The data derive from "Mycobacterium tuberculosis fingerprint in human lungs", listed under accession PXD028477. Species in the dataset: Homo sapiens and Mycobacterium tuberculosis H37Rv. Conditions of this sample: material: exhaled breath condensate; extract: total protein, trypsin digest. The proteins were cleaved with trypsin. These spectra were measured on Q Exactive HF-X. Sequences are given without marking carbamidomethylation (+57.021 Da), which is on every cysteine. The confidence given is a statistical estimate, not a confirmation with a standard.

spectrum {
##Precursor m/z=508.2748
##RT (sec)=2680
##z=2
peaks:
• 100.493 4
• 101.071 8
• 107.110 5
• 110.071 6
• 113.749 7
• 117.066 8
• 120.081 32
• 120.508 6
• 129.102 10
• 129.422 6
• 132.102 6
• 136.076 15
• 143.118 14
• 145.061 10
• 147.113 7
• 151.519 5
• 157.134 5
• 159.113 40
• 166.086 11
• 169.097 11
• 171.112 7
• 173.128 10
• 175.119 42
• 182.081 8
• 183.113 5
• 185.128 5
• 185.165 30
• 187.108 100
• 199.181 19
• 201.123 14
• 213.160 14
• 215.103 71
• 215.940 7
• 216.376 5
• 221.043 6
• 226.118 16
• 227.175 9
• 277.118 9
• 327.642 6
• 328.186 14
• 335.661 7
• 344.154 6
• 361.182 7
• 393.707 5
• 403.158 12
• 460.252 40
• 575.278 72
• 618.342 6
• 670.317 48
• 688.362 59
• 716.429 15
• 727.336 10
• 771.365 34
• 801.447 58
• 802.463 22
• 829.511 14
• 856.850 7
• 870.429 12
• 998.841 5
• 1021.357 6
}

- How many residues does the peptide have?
  Its length is 9 residues.

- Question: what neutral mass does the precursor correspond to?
  It comes to 1014.535 Da, via (m/z − 1.00728) × 2.

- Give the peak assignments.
  y1 = 175.12 | y3 = 361.18 | y4 = 460.25 | y5 = 575.28 | y6 = 688.36 | y7 = 801.45 | b2 = 215.10 | b3 = 328.19 | y3-NH3 = 344.15 | a2 = 187.11 | internal VA-CO = 143.12 | internal VA = 171.11 | internal VL-CO = 185.17 | internal LL-CO = 199.18 | internal VL = 213.16 | internal LL = 227.18

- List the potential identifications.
  DVLLDVADR
Confidence in the match: 99%

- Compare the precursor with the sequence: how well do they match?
  The theoretical value, m/z 508.2746, yields a relative error of +0.5 ppm.

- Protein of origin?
  Possible SOJ/para-related protein (Rv3213c, O05853, Mycobacterium tuberculosis), residues 196 to 204.

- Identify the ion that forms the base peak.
  The signal at m/z 187.108 is annotated a2: the first 2 residues (DV), charge 1+, minus CO.

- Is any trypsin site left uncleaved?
  Count: 0.